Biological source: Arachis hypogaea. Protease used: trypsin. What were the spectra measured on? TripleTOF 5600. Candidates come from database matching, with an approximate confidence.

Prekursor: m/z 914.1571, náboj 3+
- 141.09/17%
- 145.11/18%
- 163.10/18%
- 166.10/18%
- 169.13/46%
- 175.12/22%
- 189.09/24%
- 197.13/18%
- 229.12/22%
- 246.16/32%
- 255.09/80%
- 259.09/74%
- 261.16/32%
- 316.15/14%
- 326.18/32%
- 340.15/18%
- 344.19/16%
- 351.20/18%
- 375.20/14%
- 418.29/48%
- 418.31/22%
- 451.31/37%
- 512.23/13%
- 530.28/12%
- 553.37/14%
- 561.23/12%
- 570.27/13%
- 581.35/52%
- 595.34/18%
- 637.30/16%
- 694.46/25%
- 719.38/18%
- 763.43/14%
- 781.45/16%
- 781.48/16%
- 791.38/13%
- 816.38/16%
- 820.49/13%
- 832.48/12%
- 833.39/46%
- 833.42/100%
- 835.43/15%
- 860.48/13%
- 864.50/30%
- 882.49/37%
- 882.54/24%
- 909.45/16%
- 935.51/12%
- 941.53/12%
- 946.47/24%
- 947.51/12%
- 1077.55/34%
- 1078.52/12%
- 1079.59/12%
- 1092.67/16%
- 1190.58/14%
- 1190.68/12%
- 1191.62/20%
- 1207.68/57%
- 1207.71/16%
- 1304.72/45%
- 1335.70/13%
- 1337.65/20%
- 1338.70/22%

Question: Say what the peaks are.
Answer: 175.12 (y1); 246.16 (y2); 375.20 (y3); 637.30 (y5); 833.42 (y7); 1077.55 (y9); 418.29 (b1); 581.35 (b2); 694.46 (b3); 781.48 (b4); 882.54 (b5); 1092.67 (b7); 1207.68 (b8); 1304.72 (b9); 816.38 (y7-NH3); 864.50 (b5-H2O); 553.37 (a2)

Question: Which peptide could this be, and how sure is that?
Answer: [+304.2054]-LYLSTPIDPVFIMLPVFDEAR, secure

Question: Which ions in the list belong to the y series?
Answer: y1, y2, y3, y5, y7 and y9.

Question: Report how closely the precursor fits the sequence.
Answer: Theoretical m/z 914.1694; mass error -13.5 ppm.

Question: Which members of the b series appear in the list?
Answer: b1, b2, b3, b4, b5, b7, b8 and b9.